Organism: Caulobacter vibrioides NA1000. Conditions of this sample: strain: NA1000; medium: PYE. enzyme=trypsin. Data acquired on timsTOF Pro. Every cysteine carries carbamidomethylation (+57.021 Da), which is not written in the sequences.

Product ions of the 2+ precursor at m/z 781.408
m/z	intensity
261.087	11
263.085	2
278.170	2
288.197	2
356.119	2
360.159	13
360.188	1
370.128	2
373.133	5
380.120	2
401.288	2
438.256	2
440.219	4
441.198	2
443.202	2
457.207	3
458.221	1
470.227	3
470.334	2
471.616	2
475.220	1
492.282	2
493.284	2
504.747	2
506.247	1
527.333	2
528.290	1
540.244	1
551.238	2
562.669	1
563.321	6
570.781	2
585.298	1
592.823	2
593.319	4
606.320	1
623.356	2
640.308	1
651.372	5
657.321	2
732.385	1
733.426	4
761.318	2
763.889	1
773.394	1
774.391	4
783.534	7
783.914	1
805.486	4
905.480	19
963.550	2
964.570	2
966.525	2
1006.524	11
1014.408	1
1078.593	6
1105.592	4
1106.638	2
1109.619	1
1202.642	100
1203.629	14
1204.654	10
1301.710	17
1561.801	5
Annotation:
ion	m/z
y4	492.282
y5	563.321
y7	733.426
y9	905.480
y10	1006.524
y11	1105.592
y12	1202.642
y13	1301.710
b2	261.087
b3	360.159
b4	457.207
b6	657.321
y12-H2O²⁺	592.823
y12-NH3²⁺	593.319
b6-NH3	640.308
precursor	1561.801
PVTGD internal	470.227
Match: MQ[Deamidated]VPVTGDAVATLMK (good)
Mods: deamidation on Q2; Chemical formula: C67H116N16O22S2; Cleavages seen: 8 of 14; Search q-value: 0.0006; Protein: Probable transcriptional regulatory protein CCNA_03352 (CCNA_03352, B8H462); Protein's organism: Caulobacter vibrioides; Observed mass: 1560.801 Da